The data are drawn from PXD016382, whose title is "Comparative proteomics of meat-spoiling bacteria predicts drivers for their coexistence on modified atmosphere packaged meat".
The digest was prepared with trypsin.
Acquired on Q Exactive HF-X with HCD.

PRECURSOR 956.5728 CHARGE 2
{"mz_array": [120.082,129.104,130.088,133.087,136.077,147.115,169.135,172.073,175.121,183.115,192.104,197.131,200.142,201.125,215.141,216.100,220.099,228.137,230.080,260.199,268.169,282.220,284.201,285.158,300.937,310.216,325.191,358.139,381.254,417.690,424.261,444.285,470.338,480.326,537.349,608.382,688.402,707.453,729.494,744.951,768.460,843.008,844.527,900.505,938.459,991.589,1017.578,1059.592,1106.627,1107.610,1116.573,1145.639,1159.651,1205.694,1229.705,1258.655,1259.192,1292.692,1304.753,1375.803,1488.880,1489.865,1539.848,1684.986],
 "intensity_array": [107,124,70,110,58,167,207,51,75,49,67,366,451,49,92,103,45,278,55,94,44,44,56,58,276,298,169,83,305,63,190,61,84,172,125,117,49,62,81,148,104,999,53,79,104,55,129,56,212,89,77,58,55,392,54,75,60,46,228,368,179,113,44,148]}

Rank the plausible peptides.
NLPVIAVVDFDKLDLIK
Confidence: 0.99

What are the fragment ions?
120.082 imm. F, 129.104 y1-H2O+, 130.088 y1-NH3+, 147.115 y1+, 169.135 int. PV-CO, 197.131 int. PV, 200.142 a2+, 228.137 b2+, 260.199 y2+, 284.201 int. VIA, 310.216 int. LPV, 325.191 b3+, 381.254 int. PVIA, 424.261 b4+, 480.326 int. PVIAV, 537.349 b5+, 608.382 b6+, 688.402 y12++, 707.453 b7+, 729.494 y6+, 744.951 y13++, 843.008 y15++, 844.527 y7+, 991.589 y8+, 1106.627 y9+, 1205.694 y10+, 1304.753 y11+, 1375.803 y12+, 1488.880 y13+, 1539.848 b14+, 1684.986 y15+

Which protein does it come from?
Hypoxanthine phosphoribosyltransferase (hpt, A0AB35FZI5, Leuconostoc gelidum), residues 171 to 187.

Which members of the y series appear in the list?
y1, y2, y6, y7, y8, y9, y10, y11, y12, y13 and y15.

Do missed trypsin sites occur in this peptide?
Count: 1. Location: after K12.